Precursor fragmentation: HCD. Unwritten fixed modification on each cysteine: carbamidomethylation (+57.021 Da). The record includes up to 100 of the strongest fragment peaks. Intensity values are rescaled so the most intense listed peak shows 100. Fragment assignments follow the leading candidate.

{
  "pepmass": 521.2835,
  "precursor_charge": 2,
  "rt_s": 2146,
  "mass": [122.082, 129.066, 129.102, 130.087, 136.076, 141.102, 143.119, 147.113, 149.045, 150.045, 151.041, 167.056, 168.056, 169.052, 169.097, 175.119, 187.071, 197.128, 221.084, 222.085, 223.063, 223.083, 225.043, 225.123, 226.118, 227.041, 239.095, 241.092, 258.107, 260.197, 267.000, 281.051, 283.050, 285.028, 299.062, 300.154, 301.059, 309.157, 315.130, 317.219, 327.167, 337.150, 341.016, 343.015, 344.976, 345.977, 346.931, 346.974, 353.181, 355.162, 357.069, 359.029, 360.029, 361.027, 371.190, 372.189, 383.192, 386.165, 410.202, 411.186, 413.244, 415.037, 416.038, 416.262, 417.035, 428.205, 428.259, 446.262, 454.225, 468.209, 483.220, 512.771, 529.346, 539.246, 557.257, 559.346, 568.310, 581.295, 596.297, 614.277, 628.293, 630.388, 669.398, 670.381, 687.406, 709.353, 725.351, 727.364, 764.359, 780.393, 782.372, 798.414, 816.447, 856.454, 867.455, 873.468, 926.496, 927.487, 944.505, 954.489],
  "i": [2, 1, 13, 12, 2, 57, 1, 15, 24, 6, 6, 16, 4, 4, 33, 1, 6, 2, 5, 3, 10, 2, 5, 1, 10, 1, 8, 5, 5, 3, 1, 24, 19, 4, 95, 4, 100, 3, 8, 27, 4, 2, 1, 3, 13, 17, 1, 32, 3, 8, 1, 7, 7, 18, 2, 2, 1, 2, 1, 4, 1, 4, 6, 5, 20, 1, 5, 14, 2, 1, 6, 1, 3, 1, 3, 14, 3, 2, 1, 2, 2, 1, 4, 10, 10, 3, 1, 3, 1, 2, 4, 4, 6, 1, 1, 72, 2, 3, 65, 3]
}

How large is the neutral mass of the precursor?
1040.552 Da, which is the difference m/z − 1.00728 multiplied by 2.

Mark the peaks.
147.113: y1, 260.197: y2, 317.219: y3, 446.262: y4, 559.346: y5, 687.406: y6, 816.447: y7, 873.468: y8, 944.505: y9, 169.097: b2, 226.118: b3, 355.162: b4, 483.220: b5, 725.351: b7, 782.372: b8, 129.102: y1-H2O, 130.087: y1-NH3, 669.398: y6-H2O, 670.381: y6-NH3, 926.496: y9-H2O, 927.487: y9-NH3, 337.150: b4-H2O, 764.359: b8-H2O, 141.102: a2, 327.167: a4, 512.771: precursor-NH3++, 258.107: internal AGE, 300.154: internal LEG, 315.130: internal GEQ, 353.181: internal EQL-H2O, 371.190: internal EQL, 386.165: internal AGEQ

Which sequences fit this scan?
PAGEQLEGLK, 0.99